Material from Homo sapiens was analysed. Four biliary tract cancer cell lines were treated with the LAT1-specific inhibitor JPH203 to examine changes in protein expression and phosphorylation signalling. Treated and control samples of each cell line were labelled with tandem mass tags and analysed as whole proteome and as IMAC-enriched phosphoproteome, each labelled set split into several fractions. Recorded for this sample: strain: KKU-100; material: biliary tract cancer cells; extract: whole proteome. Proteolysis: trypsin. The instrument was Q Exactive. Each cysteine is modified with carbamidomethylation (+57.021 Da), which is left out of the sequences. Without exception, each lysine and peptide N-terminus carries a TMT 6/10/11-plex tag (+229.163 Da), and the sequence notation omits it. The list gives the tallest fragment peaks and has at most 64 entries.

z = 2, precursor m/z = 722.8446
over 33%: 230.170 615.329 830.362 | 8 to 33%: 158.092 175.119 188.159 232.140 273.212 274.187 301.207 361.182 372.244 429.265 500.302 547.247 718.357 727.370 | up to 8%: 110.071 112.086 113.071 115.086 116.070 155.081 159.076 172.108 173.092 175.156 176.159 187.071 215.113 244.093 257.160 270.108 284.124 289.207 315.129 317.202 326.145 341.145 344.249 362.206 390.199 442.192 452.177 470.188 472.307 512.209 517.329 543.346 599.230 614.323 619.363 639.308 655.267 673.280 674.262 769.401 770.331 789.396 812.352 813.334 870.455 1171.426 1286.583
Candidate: AAGADPGEGEEGR
Certainty: confident
Molecular formula: C55[13C]4H94N17[15N]O24; Monoisotopic mass: 1443.6793 Da; Error: -3.2 ppm; Bonds covered: 10 of 12; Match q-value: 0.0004; Species: Homo sapiens
Fragment assignments:
mz,ion
175.119,y1
232.140,y2
361.182,y3
547.247,y5
830.362,y8
301.207,b1
372.244,b2
429.265,b3
500.302,b4
615.329,b5
769.401,b7
158.092,y1-NH3
215.113,y2-NH3
812.352,y8-H2O
813.334,y8-NH3
273.212,a1
344.249,a2
472.307,a4
155.081,internal-PG
159.076,internal-AD-CO
187.071,internal-AD
244.093,internal-GAD
270.108,internal-DPG
284.124,internal-ADP
315.129,internal-AGAD
341.145,internal-GADP
470.188,internal-PGEGE
599.230,internal-PGEGEE
112.086,imm(R-NH3)
230.170,cleaved tag